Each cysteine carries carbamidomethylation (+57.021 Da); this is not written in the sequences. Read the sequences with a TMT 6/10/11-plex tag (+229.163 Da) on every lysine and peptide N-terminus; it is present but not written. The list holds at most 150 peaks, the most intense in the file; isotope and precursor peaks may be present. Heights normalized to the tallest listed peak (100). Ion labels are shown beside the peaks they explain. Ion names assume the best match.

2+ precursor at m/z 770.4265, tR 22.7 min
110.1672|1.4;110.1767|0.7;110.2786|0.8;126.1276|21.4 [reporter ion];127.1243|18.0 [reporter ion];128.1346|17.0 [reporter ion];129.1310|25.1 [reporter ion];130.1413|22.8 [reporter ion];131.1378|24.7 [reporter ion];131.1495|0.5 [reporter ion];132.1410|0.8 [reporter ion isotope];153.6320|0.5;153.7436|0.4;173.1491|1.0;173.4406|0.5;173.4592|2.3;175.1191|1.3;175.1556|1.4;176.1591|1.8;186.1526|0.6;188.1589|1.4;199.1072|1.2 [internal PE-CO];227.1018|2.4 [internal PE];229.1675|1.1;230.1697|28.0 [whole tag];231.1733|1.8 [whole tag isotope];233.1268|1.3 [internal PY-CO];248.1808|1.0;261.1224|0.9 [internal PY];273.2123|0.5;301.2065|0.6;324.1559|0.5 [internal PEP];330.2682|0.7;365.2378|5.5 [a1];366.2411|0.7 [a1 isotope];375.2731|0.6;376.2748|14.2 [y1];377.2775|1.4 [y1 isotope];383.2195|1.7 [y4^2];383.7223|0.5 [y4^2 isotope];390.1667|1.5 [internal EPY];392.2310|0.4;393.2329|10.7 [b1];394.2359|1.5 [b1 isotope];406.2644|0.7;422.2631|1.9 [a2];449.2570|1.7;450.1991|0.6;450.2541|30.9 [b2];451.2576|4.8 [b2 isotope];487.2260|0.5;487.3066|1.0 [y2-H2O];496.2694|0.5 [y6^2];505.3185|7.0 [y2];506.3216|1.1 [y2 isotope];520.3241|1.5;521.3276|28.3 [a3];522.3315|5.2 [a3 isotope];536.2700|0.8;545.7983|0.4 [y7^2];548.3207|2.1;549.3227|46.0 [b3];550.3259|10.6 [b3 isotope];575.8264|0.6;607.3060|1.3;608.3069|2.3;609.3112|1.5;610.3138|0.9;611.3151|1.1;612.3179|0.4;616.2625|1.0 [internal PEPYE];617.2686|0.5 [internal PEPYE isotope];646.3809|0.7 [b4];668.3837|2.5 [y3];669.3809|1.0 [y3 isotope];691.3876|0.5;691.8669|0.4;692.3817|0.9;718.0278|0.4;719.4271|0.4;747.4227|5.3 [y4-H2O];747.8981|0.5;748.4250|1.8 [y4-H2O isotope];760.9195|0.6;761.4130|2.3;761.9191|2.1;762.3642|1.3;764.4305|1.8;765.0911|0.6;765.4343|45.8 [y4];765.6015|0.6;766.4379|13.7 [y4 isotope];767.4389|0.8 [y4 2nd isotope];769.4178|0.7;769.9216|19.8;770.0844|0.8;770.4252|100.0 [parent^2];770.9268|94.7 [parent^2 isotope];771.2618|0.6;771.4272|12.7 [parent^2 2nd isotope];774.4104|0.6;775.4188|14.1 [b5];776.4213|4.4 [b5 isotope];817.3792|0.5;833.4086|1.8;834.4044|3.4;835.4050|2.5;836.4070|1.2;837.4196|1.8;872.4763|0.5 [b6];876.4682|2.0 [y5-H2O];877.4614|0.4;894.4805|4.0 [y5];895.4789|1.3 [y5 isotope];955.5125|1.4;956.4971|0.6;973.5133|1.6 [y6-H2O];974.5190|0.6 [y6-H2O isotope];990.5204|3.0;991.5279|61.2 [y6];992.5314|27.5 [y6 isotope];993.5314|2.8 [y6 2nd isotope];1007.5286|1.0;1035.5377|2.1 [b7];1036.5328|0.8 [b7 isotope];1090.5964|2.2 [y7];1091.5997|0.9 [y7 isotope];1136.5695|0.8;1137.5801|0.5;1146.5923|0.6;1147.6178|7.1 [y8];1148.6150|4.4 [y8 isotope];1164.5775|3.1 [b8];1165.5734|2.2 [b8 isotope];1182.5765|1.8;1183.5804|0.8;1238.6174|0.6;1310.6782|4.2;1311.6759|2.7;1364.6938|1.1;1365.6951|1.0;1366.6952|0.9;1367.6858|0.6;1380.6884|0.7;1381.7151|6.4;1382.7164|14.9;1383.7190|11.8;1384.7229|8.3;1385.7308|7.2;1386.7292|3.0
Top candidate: YGVPEPYEK
Estimated probability: 0.99
Calculated mass: 1538.8386 Da
Matched intensity: 83%
Bond coverage: 8 of 8
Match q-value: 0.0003
Order not shown by the fragments: none

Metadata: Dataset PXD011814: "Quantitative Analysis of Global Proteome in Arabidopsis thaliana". Sample organism: Arabidopsis thaliana. Sample conditions: material: seedling. The protease here was trypsin. Spectra were acquired by HCD fragmentation; the instrument was Q Exactive.